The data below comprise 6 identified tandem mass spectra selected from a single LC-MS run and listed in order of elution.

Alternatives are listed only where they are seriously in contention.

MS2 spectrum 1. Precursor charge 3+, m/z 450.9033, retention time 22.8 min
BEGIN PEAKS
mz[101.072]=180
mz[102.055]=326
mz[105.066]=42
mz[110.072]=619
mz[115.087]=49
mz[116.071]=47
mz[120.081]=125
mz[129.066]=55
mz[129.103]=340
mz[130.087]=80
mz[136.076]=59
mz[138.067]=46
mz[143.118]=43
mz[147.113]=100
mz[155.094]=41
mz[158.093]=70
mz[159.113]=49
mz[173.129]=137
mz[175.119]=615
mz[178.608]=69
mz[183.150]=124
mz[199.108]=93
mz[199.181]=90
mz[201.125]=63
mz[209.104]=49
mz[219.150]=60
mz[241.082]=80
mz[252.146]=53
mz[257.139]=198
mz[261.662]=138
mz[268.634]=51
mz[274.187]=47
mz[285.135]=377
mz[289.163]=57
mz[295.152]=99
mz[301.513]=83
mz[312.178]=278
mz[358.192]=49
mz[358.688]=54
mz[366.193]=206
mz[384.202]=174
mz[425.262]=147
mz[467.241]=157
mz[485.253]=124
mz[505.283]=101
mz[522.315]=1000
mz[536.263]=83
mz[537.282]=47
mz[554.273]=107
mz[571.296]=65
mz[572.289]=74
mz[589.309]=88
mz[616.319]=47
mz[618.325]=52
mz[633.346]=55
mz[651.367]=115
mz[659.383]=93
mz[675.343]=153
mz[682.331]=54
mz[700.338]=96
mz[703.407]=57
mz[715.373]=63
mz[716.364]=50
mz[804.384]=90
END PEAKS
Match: HFVTSQEPIHR [confident]
Elemental formula: C60H91N19O17
Calculated mass: 1349.6840 Da
Share of listed intensity explained: 67%
Bonds covered: 9 of 10
Observed mass: 1349.688 Da
Order not shown by the fragments: H1-F2
Explained peaks: 101.072 [imm Q]; 102.055 [imm E]; 110.072 [imm H]; 120.081 [imm F]; 158.093 [y1-NH3]; 173.129 [internal VT-CO]; 175.119 [y1]; 201.125 [internal VT]; 257.139 [a2]; 261.662 [y4 2+]; 285.135 [b2]; 295.152 [y2-NH3]; 312.178 [y2]; 366.193 [b3-H2O]; 384.202 [b3]; 425.262 [y3]; 467.241 [b4-H2O]; 485.253 [b4]; 505.283 [y4-NH3]; 522.315 [y4]; 554.273 [b5-H2O]; 572.289 [b5]; 633.346 [y5-H2O]; 651.367 [y5]; 682.331 [b6-H2O]; 700.338 [b6]

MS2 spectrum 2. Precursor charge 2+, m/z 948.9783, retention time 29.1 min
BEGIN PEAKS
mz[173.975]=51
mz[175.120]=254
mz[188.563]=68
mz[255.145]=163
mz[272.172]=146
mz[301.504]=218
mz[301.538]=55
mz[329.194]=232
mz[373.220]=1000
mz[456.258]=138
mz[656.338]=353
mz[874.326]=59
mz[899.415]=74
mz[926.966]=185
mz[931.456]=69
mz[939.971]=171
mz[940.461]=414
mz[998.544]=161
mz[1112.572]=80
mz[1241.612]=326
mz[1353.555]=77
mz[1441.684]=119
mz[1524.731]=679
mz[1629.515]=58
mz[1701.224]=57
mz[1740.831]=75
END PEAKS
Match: RAVELGGSVENEPADTPR [fairly confident]
Elemental formula: C78H129N25O30
Calculated mass: 1895.9337 Da
Share of listed intensity explained: 76%
Bonds covered: 8 of 17
Observed mass: 1895.942 Da
Order not shown by the fragments: A2-E4, L5-E10, P13-D15
Explained peaks: 175.120 [y1]; 255.145 [y2-NH3]; 272.172 [y2]; 373.220 [y3]; 456.258 [b4]; 656.338 [y6]; 899.415 [y8]; 939.971 [precursor-H2O 2+]; 940.461 [precursor-NH3 2+]; 1112.572 [b11]; 1241.612 [b12]; 1441.684 [y14]; 1524.731 [b15]; 1740.831 [y17]

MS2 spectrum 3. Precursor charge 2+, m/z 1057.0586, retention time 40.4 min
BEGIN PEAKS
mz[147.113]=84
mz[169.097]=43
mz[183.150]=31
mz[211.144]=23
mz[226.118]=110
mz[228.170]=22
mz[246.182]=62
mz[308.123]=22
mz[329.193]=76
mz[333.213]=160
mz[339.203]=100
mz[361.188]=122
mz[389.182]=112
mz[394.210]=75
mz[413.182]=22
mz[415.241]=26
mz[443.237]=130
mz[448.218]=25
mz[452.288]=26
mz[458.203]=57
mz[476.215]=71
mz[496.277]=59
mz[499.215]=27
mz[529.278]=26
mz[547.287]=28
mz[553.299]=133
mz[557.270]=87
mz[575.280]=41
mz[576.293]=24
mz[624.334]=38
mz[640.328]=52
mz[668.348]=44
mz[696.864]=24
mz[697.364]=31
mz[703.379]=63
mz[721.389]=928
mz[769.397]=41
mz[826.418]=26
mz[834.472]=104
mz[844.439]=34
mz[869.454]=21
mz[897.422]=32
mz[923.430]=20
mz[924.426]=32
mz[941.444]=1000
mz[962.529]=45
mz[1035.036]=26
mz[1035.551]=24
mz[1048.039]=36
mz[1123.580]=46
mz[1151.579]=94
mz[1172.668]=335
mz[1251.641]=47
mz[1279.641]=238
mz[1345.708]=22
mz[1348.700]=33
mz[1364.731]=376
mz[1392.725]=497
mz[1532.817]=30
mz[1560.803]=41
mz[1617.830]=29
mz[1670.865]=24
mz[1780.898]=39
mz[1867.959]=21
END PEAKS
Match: TARNPQTGDPIQIPAGYSVK [confident]
Elemental formula: C92H149N27O30
Calculated mass: 2112.0964 Da
Share of listed intensity explained: 89%
Bonds covered: 15 of 19
Observed mass: 2112.103 Da
Order not shown by the fragments: T1-R3, P5-Q6, P10-I11
Explained peaks: 147.113 [y1]; 169.097 [internal PA]; 183.150 [internal PI-CO]; 211.144 [internal PI]; 226.118 [internal PQ]; 228.170 [y2-H2O]; 246.182 [y2]; 308.123 [internal GYS]; 329.193 [b3]; 333.213 [y3]; 339.203 [internal PIQ]; 389.182 [internal PAGY]; 415.241 [a4]; 443.237 [b4]; 452.288 [internal PIQI]; 476.215 [internal PAGYS]; 496.277 [y4]; 499.215 [internal PQTGD]; 553.299 [y5]; 575.280 [internal PAGYSV]; 576.293 [b11 2+]; 624.334 [y6]; 640.328 [b12 2+]; 668.348 [b6]; 696.864 [b13 2+]; 697.364 [b13 2+ 13C]; 703.379 [y7-H2O]; 721.389 [y7]; 769.397 [b7]; 826.418 [b8]; 834.472 [y8]; 923.430 [b9-H2O]; 924.426 [b9-NH3]; 941.444 [b9]; 962.529 [y9]; 1123.580 [a11]; 1151.579 [b11]; 1172.668 [y11]; 1251.641 [a12]; 1279.641 [b12]; 1364.731 [a13]; 1392.725 [b13]; 1532.817 [a15]; 1560.803 [b15]; 1617.830 [b16]; 1670.865 [y16]; 1780.898 [b17]

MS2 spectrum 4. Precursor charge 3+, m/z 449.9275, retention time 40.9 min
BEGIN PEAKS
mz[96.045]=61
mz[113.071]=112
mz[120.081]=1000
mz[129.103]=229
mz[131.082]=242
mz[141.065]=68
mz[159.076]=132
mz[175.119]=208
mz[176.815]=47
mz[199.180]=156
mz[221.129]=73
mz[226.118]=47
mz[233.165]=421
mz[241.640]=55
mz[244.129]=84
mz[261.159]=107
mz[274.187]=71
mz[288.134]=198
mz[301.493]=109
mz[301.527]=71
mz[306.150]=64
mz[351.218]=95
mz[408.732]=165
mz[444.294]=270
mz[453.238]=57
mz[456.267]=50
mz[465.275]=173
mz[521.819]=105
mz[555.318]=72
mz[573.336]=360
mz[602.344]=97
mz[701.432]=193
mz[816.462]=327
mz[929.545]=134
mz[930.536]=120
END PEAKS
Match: GTFIIDKEGIVR [confident]
Elemental formula: C61H102N16O18
Calculated mass: 1346.7558 Da
Share of listed intensity explained: 79%
Bonds covered: 9 of 11
Observed mass: 1346.761 Da
Order not shown by the fragments: G1-T2, G9-I10
Explained peaks: 120.081 [imm F]; 131.082 [a2]; 141.065 [b2-H2O]; 159.076 [b2]; 175.119 [y1]; 233.165 [internal FI-CO]; 244.129 [internal DK]; 261.159 [internal FI]; 274.187 [y2]; 288.134 [b3-H2O]; 306.150 [b3]; 351.218 [y6 2+]; 408.732 [y7 2+]; 444.294 [y4]; 456.267 [y8-H2O 2+]; 465.275 [y8 2+]; 521.819 [y9 2+]; 555.318 [y5-H2O]; 573.336 [y5]; 701.432 [y6]; 816.462 [y7]; 929.545 [y8]

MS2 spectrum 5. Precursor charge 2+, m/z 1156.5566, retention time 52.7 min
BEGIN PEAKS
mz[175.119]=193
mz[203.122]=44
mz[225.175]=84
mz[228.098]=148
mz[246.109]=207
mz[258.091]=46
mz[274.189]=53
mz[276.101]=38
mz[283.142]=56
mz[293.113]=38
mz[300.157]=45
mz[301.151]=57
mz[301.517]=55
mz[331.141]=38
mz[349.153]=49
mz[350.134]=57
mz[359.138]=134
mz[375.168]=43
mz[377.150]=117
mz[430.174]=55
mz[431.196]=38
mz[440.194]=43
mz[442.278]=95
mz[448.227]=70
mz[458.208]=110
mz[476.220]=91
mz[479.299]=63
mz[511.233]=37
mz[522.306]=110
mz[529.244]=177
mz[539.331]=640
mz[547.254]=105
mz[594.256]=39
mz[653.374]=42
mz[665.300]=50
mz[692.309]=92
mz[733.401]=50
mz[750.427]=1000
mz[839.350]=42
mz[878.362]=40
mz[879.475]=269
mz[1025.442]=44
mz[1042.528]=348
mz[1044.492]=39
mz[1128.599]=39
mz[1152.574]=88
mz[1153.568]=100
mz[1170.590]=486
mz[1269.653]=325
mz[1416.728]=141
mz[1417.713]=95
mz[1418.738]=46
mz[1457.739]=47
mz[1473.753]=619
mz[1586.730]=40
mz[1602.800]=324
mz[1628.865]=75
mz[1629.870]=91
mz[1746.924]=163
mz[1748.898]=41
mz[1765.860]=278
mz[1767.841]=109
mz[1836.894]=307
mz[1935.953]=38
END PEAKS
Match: TGSMVAYEGFVQYEPNPPAVR [confident]
Elemental formula: C104H154N26O32S
Calculated mass: 2311.0943 Da
Share of listed intensity explained: 81%
Bonds covered: 17 of 20
Observed mass: 2311.099 Da
Order not shown by the fragments: T1-S3, P18-A19
Explained peaks: 175.119 [y1]; 228.098 [b3-H2O]; 246.109 [b3]; 258.091 [internal GSM-H2O]; 274.189 [y2]; 276.101 [internal GSM]; 293.113 [internal YE]; 349.153 [a4]; 350.134 [internal YEG]; 359.138 [b4-H2O]; 375.168 [internal GSMV]; 377.150 [b4]; 442.278 [y4]; 458.208 [b5-H2O]; 476.220 [b5]; 522.306 [y5-NH3]; 529.244 [b6-H2O]; 539.331 [y5]; 547.254 [b6]; 653.374 [y6]; 692.309 [b7-H2O]; 733.401 [y7-NH3]; 750.427 [y7]; 878.362 [b9-H2O]; 879.475 [y8]; 1025.442 [b10-H2O]; 1042.528 [y9]; 1152.574 [y10-H2O]; 1153.568 [y10-NH3]; 1170.590 [y10]; 1269.653 [y11]; 1416.728 [y12]; 1473.753 [y13]; 1602.800 [y14]; 1765.860 [y15]; 1836.894 [y16]; 1935.953 [y17]

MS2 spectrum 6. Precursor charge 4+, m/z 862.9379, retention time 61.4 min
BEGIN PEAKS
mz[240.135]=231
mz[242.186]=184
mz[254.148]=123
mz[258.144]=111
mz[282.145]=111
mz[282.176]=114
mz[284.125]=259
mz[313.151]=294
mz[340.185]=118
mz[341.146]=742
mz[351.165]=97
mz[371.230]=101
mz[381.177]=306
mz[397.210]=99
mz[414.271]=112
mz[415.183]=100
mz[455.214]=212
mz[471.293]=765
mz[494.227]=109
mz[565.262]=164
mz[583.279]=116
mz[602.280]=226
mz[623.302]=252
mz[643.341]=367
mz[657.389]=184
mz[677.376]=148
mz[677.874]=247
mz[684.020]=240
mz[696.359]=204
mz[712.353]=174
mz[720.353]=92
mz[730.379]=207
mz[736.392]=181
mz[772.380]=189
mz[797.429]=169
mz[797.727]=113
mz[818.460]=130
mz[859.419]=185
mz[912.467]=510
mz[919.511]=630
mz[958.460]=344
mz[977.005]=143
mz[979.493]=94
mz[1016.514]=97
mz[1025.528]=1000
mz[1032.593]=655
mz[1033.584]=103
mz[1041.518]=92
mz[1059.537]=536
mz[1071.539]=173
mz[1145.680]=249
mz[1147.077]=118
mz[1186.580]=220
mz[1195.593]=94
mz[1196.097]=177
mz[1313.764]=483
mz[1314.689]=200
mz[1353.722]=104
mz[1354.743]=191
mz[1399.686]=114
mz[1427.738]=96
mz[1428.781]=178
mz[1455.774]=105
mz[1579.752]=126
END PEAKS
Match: SIEKPEIDFPGGEPPADLEIKDIWEGDGPVAK [fairly confident]
Elemental formula: C156H238N36O52
Calculated mass: 3447.7086 Da
Share of listed intensity explained: 56%
Bonds covered: 15 of 31
Observed mass: 3447.722 Da
Order not shown by the fragments: S1-I7, G11-E13, P15-E19, G26-D27, P29-K32
Explained peaks: 254.148 [internal GPV]; 284.125 [internal GEP]; 340.185 [internal PEI]; 341.146 [internal PGGE]; 371.230 [internal IEK]; 381.177 [internal GEPP]; 397.210 [internal PADL]; 414.271 [y4]; 455.214 [internal PEID]; 471.293 [y5]; 602.280 [internal PEIDF]; 623.302 [internal PPADLE]; 643.341 [y7]; 684.020 [y19 3+]; 772.380 [y8]; 797.429 [b7]; 912.467 [b8]; 958.460 [y9]; 977.005 [y18 2+]; 1016.514 [y19-H2O 2+]; 1025.528 [y19 2+]; 1041.518 [b9-H2O]; 1059.537 [b9]; 1071.539 [y10]; 1147.077 [y22 2+]; 1186.580 [y11]; 1195.593 [y23 2+]; 1196.097 [y23 2+ 13C]; 1314.689 [y12]; 1399.686 [b13]; 1427.738 [y13]

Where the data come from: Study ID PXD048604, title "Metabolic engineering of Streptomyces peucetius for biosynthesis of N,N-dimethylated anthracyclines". The sample was sourced from Streptomyces peucetius subsp. caesius. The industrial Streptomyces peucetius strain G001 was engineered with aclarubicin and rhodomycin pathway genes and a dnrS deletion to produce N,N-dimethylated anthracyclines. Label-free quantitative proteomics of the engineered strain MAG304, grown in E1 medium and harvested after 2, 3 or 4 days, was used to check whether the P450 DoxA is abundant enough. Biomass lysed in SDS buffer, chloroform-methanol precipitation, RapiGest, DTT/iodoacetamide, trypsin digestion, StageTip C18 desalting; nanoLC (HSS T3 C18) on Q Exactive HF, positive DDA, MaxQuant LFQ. Proteins were digested with trypsin. Fragment spectra were generated by HCD and measured on Q Exactive HF.